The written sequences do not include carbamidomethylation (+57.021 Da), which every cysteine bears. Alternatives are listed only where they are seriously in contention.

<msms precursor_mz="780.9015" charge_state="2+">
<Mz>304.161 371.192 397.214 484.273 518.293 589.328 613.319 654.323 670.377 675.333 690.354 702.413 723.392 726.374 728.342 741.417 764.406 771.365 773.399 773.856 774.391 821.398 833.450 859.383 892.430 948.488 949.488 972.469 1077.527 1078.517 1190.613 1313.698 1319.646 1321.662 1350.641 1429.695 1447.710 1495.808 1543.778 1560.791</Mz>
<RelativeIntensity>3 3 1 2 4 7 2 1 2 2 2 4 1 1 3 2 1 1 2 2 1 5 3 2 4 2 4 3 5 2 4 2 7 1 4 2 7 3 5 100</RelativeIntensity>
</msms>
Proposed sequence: IQELEDMLAK[+86.0368]ER
Match probability: 90%
PTMs: hydroxyisobutyrylation on K10
Chemical formula: C66H113N17O24S
Precursor error: +1.2 ppm
Matched intensity: 77%
Bond coverage: 10 of 11
Observed mass: 1559.788 Da
Fragment ions: 304.161 y2, 371.192 b3, 484.273 b4, 518.293 y3, 589.328 y4, 613.319 b5, 702.413 y5, 728.342 b6, 833.450 y6, 859.383 b7, 948.488 y7, 972.469 b8, 1077.527 y8, 1190.613 y9, 1319.646 y10, 1429.695 y11-18, 1447.710 y11, 1560.791 p

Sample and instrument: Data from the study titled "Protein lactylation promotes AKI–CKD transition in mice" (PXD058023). Sample species: Mus musculus. Proteolysis was carried out with trypsin. Instrument = timsTOF Pro. Peaks come from MaxQuant's processed lists, in which most multiply charged fragments are given as 1+.